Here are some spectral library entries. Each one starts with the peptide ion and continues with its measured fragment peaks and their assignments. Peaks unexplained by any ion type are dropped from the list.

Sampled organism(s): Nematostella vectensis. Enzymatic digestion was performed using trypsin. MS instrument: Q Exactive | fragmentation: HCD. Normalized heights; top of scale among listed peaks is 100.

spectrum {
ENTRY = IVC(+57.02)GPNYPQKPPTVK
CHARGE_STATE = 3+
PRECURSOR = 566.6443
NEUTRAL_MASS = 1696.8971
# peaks
• {129.103, 36} <y1-H2O+>
• {130.087, 9} <y1-NH3+>
• {133.044, 23} <immonium C(cam)>
• {136.076, 12} <immonium Y>
• {147.113, 13} <y1+>
• {185.166, 100} <a2+>
• {212.103, 14} <int PN>
• {213.160, 32} <b2+>
• {218.060, 4} <int C(+57.02)G>
• {226.120, 13} <int PQ>
• {246.183, 7} <y2+>
• {269.127, 8} <int GPN>
• {354.215, 17} <int PQK>
• {375.169, 3} <int PNY>
• {429.156, 4} <int C(+57.02)GPN>
• {432.192, 7} <int GPNY>
• {444.283, 7} <y4+>
• {541.336, 51} <y5+>
• {634.854, 15} <y11++>
• {663.368, 17} <y12++>
• {669.432, 9} <y6+>
• {734.872, 8} <y13-NH3++>
• {743.381, 26} <y13++>
• {792.917, 3} <y14++>
• {894.543, 48} <y8+>
}
Match probability: 0.99

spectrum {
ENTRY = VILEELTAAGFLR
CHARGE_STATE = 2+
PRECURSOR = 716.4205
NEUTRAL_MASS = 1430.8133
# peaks
• {120.082, 14} <immonium F>
• {175.120, 14} <y1+>
• {185.166, 100} <a2+>
• {187.145, 10} <int LT-CO>
• {213.160, 99} <b2+>
• {215.140, 23} <int LT>
• {227.176, 9} <int IL>
• {243.135, 41} <int LE>
• {326.245, 20} <b3+>
• {372.178, 26} <int LEE>
• {455.288, 9} <b4+>
• {485.265, 12} <int ILEE>
• {492.295, 31} <y4+>
• {563.332, 34} <y5+>
• {584.332, 13} <b5+>
• {634.369, 44} <y6+>
• {735.418, 82} <y7+>
• {848.502, 51} <y8+>
• {977.545, 56} <y9+>
• {1106.588, 58} <y10+>
• {1219.673, 68} <y11+>
}
Match probability: 0.99

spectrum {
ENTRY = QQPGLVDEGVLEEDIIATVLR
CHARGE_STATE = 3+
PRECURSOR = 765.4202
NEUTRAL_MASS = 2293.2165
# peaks
• {175.120, 25} <y1+>
• {201.125, 11} <int TV>
• {215.140, 14} <int LE-CO>
• {243.134, 53} <int LE>
• {245.078, 10} <int DE>
• {257.125, 14} <b2+>
• {270.182, 95} <int GLV>
• {288.205, 14} <y2+>
• {367.237, 11} <int PGLV>
• {374.120, 14} <int EED>
• {387.274, 13} <y3+>
• {482.263, 11} <int PGLVD>
• {487.204, 26} <int LEED>
• {488.322, 58} <y4+>
• {559.357, 97} <y5+>
• {606.331, 10} <b6-NH3+>
• {623.355, 14} <b6+>
• {672.441, 100} <y6+>
• {785.528, 33} <y7+>
• {900.560, 57} <y8+>
• {924.444, 32} <b9+>
• {1006.489, 11} <b10-NH3+>
• {1023.511, 37} <b10+>
• {1029.601, 38} <y9+>
• {1158.637, 45} <y10+>
• {1271.724, 32} <y11+>
}
Match probability: 0.99

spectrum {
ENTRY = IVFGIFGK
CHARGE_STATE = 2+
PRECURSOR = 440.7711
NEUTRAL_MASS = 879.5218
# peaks
• {72.082, 19} <immonium V>
• {84.082, 4} <immonium K-NH3>
• {86.097, 100} <immonium L/I>
• {120.081, 16} <immonium F>
• {129.103, 8} <y1-H2O+>
• {130.087, 3} <y1-NH3+>
• {147.113, 5} <y1+>
• {185.166, 61} <a2+>
• {204.135, 9} <y2+>
• {205.098, 3} <int FG>
• {213.160, 18} <b2+>
• {318.182, 9} <int FGI>
• {333.193, 1} <y3-H2O+>
• {351.204, 22} <y3+>
• {464.287, 2} <y4+>
• {521.308, 9} <y5+>
• {668.379, 32} <y6+>
• {767.446, 6} <y7+>
}
Match probability: 0.99

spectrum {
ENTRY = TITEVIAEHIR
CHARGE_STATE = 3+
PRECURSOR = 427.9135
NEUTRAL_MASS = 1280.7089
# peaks
• {102.056, 7} <immonium E>
• {110.072, 9} <immonium H>
• {175.120, 10} <y1+>
• {187.145, 100} <a2+>
• {203.103, 21} <int TE-CO>
• {213.088, 3} <int TE-H2O>
• {215.140, 12} <b2+>
• {231.098, 39} <int TE>
• {288.204, 3} <y2+>
• {313.177, 4} <y5++>
• {330.167, 14} <int TEV>
• {369.717, 3} <y6++>
• {419.248, 3} <y7++>
• {425.263, 8} <y3+>
• {554.306, 9} <y4+>
• {625.344, 33} <y5+>
• {738.428, 24} <y6+>
• {837.497, 19} <y7+>
}
Match probability: 0.99